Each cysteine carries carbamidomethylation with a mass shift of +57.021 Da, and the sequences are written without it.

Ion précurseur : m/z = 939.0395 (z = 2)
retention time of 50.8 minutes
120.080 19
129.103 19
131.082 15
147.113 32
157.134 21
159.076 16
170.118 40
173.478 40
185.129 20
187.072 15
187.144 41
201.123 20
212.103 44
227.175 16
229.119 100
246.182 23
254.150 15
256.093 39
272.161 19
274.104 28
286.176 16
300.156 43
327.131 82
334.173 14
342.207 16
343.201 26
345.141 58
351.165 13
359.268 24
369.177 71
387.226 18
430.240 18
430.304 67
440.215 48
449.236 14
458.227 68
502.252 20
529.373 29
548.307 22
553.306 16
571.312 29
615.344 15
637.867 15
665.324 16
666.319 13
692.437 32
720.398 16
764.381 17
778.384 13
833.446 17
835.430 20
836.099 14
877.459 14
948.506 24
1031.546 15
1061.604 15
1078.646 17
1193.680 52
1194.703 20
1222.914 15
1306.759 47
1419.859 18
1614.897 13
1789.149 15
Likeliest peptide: LDASAILDTAK[+86.0368]YVALVK
ID confidence: 90%
Modified residues: hydroxyisobutyrylation on K11; Calculated mass: 1876.0557 Da; Precursor error: +4.6 ppm; Explained intensity: 64%; Backbone bonds with an ion: 12 of 16; Source protein: Leucine-rich PPR motif-containing protein, mitochondrial (Lrpprc, Q6PB66); Residues: 739-755; Organism: Mus musculus
Fragment matches:
ion	m/z
y(1)	147.113
y(2)	246.182
y(3)	359.268
y(4)	430.304
y(5)	529.373
y(6)	692.437
y(9)	1078.646
y(10)	1193.680
y(11)	1306.759
y(12)	1419.859
b(2)	229.119
b(3)	300.156
b(5)	458.227
b(6)	571.312
y(1)-H2O	129.103
b(4)-H2O	369.177
b(5)-H2O	440.215
b(6)-H2O	553.306
a(2)	201.123
a(3)	272.161
AS-CO internal	131.082
AI-CO internal	157.134
AS internal	159.076
AI internal	185.129
DA internal	187.072
IL internal	227.175
DAS-H2O internal	256.093
DAS internal	274.104
AK[+86.0368] internal	286.176
ILD internal	342.207
ASAI internal	343.201
DASA internal	345.141
TAK[+86.0368] internal	387.226
DTAK[+86.0368] internal	502.252
AK[+86.0368]YV internal	548.307

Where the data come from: Sample species: Mus musculus. The protein sample was treated with trypsin for digestion. Fragment spectra were generated by HCD and measured on Q Exactive Plus.